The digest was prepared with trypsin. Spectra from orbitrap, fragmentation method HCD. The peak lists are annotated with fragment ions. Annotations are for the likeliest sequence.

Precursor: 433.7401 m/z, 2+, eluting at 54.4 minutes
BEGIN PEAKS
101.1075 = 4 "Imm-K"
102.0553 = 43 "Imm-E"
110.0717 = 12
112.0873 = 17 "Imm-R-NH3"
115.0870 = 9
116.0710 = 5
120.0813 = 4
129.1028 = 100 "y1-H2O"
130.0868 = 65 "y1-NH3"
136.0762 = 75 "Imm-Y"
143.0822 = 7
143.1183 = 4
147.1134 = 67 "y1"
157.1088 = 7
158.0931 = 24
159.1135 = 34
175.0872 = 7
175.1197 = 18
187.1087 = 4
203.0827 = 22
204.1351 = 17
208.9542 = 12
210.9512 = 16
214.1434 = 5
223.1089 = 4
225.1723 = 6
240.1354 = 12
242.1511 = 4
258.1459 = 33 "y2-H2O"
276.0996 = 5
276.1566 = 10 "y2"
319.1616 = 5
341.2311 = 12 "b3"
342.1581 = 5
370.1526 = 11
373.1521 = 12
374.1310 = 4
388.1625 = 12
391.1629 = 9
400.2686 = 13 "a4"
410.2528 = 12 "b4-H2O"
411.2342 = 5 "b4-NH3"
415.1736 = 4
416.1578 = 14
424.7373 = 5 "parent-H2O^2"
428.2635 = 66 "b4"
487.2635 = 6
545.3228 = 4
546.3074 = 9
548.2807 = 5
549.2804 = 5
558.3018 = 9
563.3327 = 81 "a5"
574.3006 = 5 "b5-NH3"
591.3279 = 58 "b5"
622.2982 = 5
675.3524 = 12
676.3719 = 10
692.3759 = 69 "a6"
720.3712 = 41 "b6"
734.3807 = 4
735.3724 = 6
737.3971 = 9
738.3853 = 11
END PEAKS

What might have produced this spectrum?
{"RLASYEK": "98%"}

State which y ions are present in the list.
y1 and y2.

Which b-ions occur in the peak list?
b3, b4, b5 and b6.